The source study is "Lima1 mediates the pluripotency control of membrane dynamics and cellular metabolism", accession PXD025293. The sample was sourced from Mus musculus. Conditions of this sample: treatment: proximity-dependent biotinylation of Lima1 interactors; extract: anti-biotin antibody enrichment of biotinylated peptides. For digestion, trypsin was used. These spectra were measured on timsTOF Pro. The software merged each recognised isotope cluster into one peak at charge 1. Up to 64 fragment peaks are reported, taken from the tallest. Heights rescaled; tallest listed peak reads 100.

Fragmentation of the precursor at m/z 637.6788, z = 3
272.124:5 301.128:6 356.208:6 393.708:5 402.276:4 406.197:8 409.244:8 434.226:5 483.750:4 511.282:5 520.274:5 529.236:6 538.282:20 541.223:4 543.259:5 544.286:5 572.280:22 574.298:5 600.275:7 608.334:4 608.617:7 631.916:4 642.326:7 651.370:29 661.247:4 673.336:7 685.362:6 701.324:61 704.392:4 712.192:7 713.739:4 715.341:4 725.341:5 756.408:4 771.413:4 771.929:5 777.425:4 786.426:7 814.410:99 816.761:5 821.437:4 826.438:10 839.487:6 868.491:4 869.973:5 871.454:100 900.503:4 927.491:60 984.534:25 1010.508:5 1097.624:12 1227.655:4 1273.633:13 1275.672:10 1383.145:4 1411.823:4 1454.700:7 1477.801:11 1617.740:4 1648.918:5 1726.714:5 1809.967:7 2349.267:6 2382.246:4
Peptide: TAVYHEILIGYLEYVK (high)
PTMs: none
Chemical formula: C92H139N19O25
Mass error: -2.3 ppm
Bond coverage: 10 of 15
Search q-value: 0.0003
Explained peaks: y7 at 871.45; b7 at 814.41; b6 at 701.32; b8 at 927.49; y5 at 651.37; y8 at 984.53; b5 at 572.28; y4 at 538.28; y9 at 1097.62; y3 at 409.24; int YLE at 406.20; y15 at 1809.97; int YH at 301.13; int VYHE at 529.24; y14 2+ at 869.97; a5 at 544.29; int YHEI at 543.26; y4-H2O at 520.27